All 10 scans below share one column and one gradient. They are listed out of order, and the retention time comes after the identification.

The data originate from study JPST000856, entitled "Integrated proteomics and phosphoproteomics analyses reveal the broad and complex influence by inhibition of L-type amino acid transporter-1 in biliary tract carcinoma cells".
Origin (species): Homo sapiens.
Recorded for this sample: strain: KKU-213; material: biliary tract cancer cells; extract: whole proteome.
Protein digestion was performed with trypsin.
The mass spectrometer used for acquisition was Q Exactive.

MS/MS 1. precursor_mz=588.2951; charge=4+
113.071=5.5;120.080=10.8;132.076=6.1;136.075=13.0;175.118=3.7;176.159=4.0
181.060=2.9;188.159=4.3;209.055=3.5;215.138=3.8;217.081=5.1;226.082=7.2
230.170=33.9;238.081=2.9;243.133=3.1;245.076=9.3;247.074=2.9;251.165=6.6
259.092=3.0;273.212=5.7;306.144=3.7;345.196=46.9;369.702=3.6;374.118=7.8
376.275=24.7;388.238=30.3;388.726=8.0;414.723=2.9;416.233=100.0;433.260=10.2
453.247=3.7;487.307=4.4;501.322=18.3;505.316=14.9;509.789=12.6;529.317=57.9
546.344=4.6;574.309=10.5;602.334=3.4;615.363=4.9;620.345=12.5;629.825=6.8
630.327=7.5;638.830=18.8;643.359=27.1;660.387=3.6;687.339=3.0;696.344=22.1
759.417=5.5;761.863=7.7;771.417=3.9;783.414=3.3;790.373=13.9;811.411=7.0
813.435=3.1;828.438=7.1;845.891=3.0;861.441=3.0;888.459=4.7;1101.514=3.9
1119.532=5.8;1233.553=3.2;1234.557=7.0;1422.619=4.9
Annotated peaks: [(376.275, "y1"), (505.316, "y2"), (620.345, "y3"), (388.726, "y4 2+"), (453.247, "y5 2+"), (509.789, "y6 2+"), (574.309, "y7 2+"), (638.830, "y8 2+"), (696.344, "y9 2+"), (761.863, "y10 2+"), (790.373, "y11 2+"), (345.196, "b1"), (416.233, "b2"), (529.317, "b3"), (643.359, "b4"), (771.417, "b5"), (828.438, "b6"), (487.307, "y2-H2O"), (602.334, "y3-H2O"), (759.417, "y4-NH3"), (888.459, "y5-NH3"), (629.825, "y8-H2O 2+"), (687.339, "y9-H2O 2+"), (845.891, "y12-NH3 2+"), (811.411, "b6-NH3"), (388.238, "a2"), (501.322, "a3"), (615.363, "a4"), (215.138, "internal EL-CO"), (217.081, "internal DE-CO"), (243.133, "internal EL"), (245.076, "internal DE"), (247.074, "internal MD"), (259.092, "internal EE"), (374.118, "internal DEE"), (230.170, "tag ion"), (630.327, "y8-H2O 2+ iso1")]
Candidate peptides:
1. (+229.16)-DAINQGMDEELERDEK(+229.16) (confidence 99%)
tR = 85.3 min

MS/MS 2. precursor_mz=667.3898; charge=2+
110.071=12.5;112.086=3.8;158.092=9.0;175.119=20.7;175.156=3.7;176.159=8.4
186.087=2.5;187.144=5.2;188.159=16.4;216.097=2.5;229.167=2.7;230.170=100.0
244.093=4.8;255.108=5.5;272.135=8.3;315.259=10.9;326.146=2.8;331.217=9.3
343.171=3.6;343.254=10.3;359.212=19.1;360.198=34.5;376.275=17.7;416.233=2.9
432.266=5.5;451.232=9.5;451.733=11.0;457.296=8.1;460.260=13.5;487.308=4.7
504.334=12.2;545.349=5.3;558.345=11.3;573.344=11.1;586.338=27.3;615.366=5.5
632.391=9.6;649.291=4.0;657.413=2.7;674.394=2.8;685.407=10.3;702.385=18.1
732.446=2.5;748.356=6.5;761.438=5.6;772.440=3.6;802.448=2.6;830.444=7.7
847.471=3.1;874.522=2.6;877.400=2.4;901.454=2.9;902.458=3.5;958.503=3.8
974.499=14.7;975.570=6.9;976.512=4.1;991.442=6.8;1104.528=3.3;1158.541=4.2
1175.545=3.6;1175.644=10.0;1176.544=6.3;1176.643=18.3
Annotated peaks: [(376.275, "y1"), (504.334, "y2"), (632.391, "y3"), (761.438, "y4"), (874.522, "y5"), (975.570, "y6"), (359.212, "b1"), (460.260, "b2"), (573.344, "b3"), (702.385, "b4"), (830.444, "b5"), (958.503, "b6"), (487.308, "y2-NH3"), (615.366, "y3-NH3"), (331.217, "a1"), (432.266, "a2"), (545.349, "a3"), (674.394, "a4"), (802.448, "a5"), (230.170, "tag ion")]
Candidate peptides:
1. (+229.16)-ETLEQQK(+229.16) (confidence 99%)
tR = 55.8 min

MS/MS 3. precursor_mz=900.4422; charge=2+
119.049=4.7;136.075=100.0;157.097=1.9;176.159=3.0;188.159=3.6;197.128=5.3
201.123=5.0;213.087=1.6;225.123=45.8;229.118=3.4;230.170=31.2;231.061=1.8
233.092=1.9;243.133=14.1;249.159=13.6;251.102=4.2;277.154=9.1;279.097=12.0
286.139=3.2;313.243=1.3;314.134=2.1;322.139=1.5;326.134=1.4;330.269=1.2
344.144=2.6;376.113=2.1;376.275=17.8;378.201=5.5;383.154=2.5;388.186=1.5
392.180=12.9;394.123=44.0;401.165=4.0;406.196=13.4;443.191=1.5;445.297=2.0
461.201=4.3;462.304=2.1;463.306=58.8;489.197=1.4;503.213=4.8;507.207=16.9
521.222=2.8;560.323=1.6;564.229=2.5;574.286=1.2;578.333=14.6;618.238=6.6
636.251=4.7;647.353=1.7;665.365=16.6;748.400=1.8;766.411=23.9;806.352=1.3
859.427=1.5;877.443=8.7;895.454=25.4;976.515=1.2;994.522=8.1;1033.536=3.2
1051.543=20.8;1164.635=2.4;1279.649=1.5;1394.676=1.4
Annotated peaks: [(376.275, "y1"), (463.306, "y2"), (578.333, "y3"), (665.365, "y4"), (766.411, "y5"), (895.454, "y6"), (994.522, "y7"), (1051.543, "y8"), (1164.635, "y9"), (1279.649, "y10"), (1394.676, "y11"), (243.133, "b2"), (406.196, "b3"), (521.222, "b4"), (636.251, "b5"), (806.352, "b7"), (445.297, "y2-H2O"), (560.323, "y3-H2O"), (647.353, "y4-H2O"), (748.400, "y5-H2O"), (877.443, "y6-H2O"), (976.515, "y7-H2O"), (1033.536, "y8-H2O"), (225.123, "b2-H2O"), (388.186, "b3-H2O"), (503.213, "b4-H2O"), (618.238, "b5-H2O"), (378.201, "a3"), (157.097, "internal GV"), (201.123, "internal DL-CO"), (229.118, "internal DL"), (231.061, "internal DD"), (249.159, "internal LY-CO"), (251.102, "internal YD-CO"), (277.154, "internal LY"), (279.097, "internal YD"), (286.139, "internal DLG"), (344.144, "internal DDL"), (392.180, "internal LYD"), (394.123, "internal YDD"), (401.165, "internal DDLG"), (507.207, "internal LYDD"), (136.075, "imm(Y)"), (230.170, "tag ion")]
Candidate peptides:
1. (+42.01)-SLYDDLGVETSDSK(+229.16) (confidence 99%)
tR = 107.8 min

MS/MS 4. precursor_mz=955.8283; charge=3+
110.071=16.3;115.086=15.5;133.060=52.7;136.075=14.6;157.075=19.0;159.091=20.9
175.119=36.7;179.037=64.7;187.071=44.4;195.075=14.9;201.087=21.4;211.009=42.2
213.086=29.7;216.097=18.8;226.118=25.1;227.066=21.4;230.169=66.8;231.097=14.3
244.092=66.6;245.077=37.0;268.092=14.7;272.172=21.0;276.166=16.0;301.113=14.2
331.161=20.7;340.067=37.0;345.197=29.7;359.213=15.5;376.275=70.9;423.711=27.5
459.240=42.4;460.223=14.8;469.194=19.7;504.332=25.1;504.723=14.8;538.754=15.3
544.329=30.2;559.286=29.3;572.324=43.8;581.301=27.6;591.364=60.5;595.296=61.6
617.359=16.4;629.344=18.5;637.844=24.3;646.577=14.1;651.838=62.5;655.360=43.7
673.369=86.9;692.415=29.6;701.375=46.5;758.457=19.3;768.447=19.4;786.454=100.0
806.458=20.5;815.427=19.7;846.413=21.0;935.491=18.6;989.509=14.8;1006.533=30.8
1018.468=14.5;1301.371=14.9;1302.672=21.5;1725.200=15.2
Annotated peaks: [(376.275, "y1"), (504.332, "y2"), (591.364, "y3"), (692.415, "y4"), (806.458, "y5"), (935.491, "y6"), (1006.533, "y7"), (359.213, "b1"), (846.413, "b5"), (423.711, "b5 2+"), (538.754, "b7 2+"), (595.296, "b8 2+"), (1302.672, "b9"), (651.838, "b9 2+"), (701.375, "b10 2+"), (815.427, "b12 2+"), (989.509, "y7-NH3"), (559.286, "y8-H2O 2+"), (230.169, "tag ion")]
Candidate peptides:
1. (+229.16)-ESREDETLLVVETEAENTSQK(+229.16) (confidence 99%)
tR = 107.5 min

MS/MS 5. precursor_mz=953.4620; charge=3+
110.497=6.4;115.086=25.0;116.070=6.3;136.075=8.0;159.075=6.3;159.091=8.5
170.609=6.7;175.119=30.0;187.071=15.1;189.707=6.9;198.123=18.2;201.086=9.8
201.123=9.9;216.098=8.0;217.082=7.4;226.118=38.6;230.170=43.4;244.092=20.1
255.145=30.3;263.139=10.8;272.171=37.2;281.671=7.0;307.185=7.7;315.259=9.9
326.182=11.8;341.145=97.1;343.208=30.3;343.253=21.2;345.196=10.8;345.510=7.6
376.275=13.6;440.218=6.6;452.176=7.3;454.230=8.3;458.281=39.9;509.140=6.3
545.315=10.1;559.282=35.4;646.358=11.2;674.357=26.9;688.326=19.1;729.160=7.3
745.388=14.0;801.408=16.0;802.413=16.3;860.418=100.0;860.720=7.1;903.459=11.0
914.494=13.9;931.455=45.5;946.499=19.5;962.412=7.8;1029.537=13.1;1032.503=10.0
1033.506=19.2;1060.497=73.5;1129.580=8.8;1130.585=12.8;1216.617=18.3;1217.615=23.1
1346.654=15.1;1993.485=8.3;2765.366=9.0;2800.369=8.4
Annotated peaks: [(175.119, "y1"), (272.171, "y2"), (343.208, "y3"), (559.282, "y5"), (688.326, "y6"), (801.408, "y7"), (914.494, "y8"), (1129.580, "y10"), (1216.617, "y11"), (343.253, "b1"), (458.281, "b2"), (545.315, "b3"), (674.357, "b4"), (745.388, "b5"), (860.418, "b6"), (931.455, "b7"), (1060.497, "b8"), (255.145, "y2-NH3"), (326.182, "y3-NH3"), (315.259, "a1"), (646.358, "a4"), (903.459, "a7"), (1032.503, "a8"), (159.075, "internal AD-CO"), (187.071, "internal AD"), (198.123, "internal PQ-CO"), (201.086, "internal EA"), (216.098, "internal TN"), (217.082, "internal SE"), (226.118, "internal PQ"), (244.092, "internal QD"), (341.145, "internal PQD"), (454.230, "internal PQDL"), (230.170, "tag ion"), (802.413, "y7 iso1"), (1217.615, "y11 iso1")]
Candidate peptides:
1. (+229.16)-LDSEADAEPQDLESTNLLESEAPR (confidence 99%)
tR = 108.9 min

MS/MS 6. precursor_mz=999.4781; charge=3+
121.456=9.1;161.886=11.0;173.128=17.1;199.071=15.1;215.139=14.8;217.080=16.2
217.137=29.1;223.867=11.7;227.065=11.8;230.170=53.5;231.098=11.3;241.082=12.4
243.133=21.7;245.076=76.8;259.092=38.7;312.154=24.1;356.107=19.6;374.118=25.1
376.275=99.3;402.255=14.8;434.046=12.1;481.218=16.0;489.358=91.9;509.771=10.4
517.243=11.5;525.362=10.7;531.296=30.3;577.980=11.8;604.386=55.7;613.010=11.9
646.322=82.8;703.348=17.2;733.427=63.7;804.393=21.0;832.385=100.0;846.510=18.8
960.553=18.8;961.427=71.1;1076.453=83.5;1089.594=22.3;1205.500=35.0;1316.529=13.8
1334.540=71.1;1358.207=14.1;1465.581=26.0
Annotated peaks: [(376.275, "y1"), (489.358, "y2"), (604.386, "y3"), (733.427, "y4"), (846.510, "y5"), (960.553, "y6"), (1089.594, "y7"), (402.255, "b2"), (531.296, "b3"), (646.322, "b4"), (703.348, "b5"), (832.385, "b6"), (961.427, "b7"), (1076.453, "b8"), (1205.500, "b9"), (1334.540, "b10"), (1465.581, "b11"), (1316.529, "b10-H2O"), (804.393, "a6"), (199.071, "internal ES-H2O"), (215.139, "internal IE-CO"), (217.080, "internal ES"), (227.065, "internal ED-H2O"), (231.098, "internal TE"), (241.082, "internal EE-H2O"), (243.133, "internal IE"), (245.076, "internal ED"), (259.092, "internal EE"), (356.107, "internal EED-H2O"), (374.118, "internal EED"), (230.170, "tag ion")]
Candidate peptides:
1. (+229.16)-ATEDGEEDEEMIESIENLEDLK(+229.16) (confidence 99%)
tR = 143.6 min

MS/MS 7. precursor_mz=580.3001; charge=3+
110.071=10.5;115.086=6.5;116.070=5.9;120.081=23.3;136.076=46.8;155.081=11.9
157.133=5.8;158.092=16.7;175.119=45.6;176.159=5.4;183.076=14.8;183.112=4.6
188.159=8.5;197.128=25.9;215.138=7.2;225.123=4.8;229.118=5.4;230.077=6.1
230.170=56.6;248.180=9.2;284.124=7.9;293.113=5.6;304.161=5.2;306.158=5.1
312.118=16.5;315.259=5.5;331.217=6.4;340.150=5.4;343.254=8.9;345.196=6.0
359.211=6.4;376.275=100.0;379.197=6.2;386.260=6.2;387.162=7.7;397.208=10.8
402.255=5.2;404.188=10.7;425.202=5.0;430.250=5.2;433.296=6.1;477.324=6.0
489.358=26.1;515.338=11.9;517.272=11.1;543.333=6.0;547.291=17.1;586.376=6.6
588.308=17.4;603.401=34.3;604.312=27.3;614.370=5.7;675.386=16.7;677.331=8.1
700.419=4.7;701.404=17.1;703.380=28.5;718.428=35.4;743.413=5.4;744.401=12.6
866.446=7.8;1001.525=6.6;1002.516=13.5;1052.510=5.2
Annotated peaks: [(175.119, "y1"), (404.188, "y4"), (517.272, "y5"), (588.308, "y6"), (744.401, "y8"), (331.217, "b1"), (547.291, "b3"), (604.312, "b4"), (703.380, "b5"), (866.446, "b6"), (1052.510, "b8"), (158.092, "y1-NH3"), (387.162, "y4-NH3"), (675.386, "a5"), (230.077, "internal GGD"), (136.076, "imm(Y)"), (230.170, "tag ion")]
Candidate peptides:
1. (+229.16)-TTDGVYEGVAIGGDR (confidence 99%)
tR = 79.4 min

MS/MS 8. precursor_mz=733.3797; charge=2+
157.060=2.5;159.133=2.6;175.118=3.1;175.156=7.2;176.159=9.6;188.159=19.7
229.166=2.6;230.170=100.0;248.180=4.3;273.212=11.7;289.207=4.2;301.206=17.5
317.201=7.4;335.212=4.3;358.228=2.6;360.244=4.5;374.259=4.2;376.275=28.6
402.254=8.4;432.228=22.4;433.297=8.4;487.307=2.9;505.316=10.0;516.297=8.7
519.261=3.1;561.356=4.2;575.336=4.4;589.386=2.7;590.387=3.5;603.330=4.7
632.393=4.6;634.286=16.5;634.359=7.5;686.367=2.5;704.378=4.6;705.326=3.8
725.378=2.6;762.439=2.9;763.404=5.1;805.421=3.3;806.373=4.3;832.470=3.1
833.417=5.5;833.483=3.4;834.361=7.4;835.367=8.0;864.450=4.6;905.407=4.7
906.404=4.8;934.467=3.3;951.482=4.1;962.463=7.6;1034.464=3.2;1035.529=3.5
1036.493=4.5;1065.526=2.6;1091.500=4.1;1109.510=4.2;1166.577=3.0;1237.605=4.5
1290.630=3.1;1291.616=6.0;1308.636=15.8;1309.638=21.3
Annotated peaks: [(376.275, "y1"), (433.297, "y2"), (561.356, "y3"), (632.393, "y4"), (832.470, "y6"), (317.201, "b1"), (432.228, "b2"), (519.261, "b3"), (634.286, "b4"), (705.326, "b5"), (834.361, "b6"), (905.407, "b7"), (289.207, "a1"), (806.373, "a6"), (230.170, "tag ion"), (835.367, "b6 iso1"), (906.404, "b7 iso1")]
Candidate peptides:
1. (+229.16)-SDSDAEAQGK(+229.16) (confidence 99%)
tR = 42.5 min

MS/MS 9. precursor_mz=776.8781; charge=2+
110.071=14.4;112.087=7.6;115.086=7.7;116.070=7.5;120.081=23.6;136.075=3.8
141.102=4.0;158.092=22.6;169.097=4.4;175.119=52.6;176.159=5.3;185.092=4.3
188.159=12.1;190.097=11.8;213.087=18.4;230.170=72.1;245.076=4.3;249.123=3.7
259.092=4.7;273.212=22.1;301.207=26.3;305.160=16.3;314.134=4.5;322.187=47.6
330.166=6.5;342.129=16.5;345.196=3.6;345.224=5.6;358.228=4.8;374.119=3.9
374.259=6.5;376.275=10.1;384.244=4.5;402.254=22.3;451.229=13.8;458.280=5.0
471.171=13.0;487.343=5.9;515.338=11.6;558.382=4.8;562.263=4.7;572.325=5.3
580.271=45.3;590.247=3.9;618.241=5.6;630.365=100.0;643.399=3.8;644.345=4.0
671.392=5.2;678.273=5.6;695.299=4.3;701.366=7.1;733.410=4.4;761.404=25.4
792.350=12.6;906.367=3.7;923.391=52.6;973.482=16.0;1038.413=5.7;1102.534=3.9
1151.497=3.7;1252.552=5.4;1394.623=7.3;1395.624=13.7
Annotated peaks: [(175.119, "y1"), (322.187, "y2"), (451.229, "y3"), (580.271, "y4"), (695.299, "y5"), (792.350, "y6"), (923.391, "y7"), (1038.413, "y8"), (1151.497, "y9"), (1252.552, "y10"), (301.207, "b1"), (402.254, "b2"), (515.338, "b3"), (630.365, "b4"), (761.404, "b5"), (973.482, "b7"), (1102.534, "b8"), (158.092, "y1-NH3"), (305.160, "y2-NH3"), (562.263, "y4-H2O"), (678.273, "y5-NH3"), (906.367, "y7-NH3"), (384.244, "b2-H2O"), (273.212, "a1"), (374.259, "a2"), (487.343, "a3"), (733.410, "a5"), (185.092, "internal PD-CO"), (213.087, "internal PD"), (245.076, "internal DE"), (259.092, "internal EE"), (330.166, "internal TLD"), (342.129, "internal PDE"), (374.119, "internal DEE"), (471.171, "internal PDEE"), (618.241, "internal PDEEF"), (112.087, "imm(R-NH3)"), (120.081, "imm(F)"), (230.170, "tag ion")]
Candidate peptides:
1. (+229.16)-ATLDMPDEEFR (confidence 99%)
tR = 93.6 min

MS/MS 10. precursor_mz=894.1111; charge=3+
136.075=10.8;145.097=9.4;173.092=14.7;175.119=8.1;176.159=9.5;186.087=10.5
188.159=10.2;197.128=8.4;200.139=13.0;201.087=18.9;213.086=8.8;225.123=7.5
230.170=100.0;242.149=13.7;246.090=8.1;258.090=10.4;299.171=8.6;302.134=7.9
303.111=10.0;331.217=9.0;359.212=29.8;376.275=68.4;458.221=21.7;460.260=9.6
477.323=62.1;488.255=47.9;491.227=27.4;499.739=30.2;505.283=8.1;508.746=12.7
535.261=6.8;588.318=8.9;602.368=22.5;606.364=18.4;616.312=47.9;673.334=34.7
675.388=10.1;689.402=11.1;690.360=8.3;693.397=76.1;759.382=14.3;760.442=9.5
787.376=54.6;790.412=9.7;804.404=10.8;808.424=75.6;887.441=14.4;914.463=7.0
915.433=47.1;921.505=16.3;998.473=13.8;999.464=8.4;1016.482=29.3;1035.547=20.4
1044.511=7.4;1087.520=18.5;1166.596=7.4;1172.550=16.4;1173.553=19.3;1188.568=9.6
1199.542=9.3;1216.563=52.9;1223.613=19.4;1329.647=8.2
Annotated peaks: [(376.275, "y1"), (477.323, "y2"), (606.364, "y3"), (693.397, "y4"), (808.424, "y5"), (921.505, "y6"), (1035.547, "y7"), (1166.596, "y8"), (1223.613, "y9"), (359.212, "b1"), (488.255, "b2"), (616.312, "b3"), (673.334, "b4"), (787.376, "b5"), (915.433, "b6"), (1016.482, "b7"), (1087.520, "b8"), (1216.563, "b9"), (1329.647, "b10"), (675.388, "y4-H2O"), (790.412, "y5-H2O"), (998.473, "b7-H2O"), (999.464, "b7-NH3"), (1199.542, "b9-NH3"), (331.217, "a1"), (460.260, "a2"), (588.318, "a3"), (759.382, "a5"), (887.441, "a6"), (1188.568, "a9"), (145.097, "internal TA-CO"), (173.092, "internal TA"), (186.087, "internal QG"), (201.087, "internal AE"), (242.149, "internal LQ"), (246.090, "internal MN"), (299.171, "internal LQG"), (302.134, "internal TAE"), (303.111, "internal GMN"), (230.170, "tag ion")]
Candidate peptides:
1. (+229.16)-EEQGNQTAELQGMNIDSETK(+229.16) (confidence 99%)
tR = 87.5 min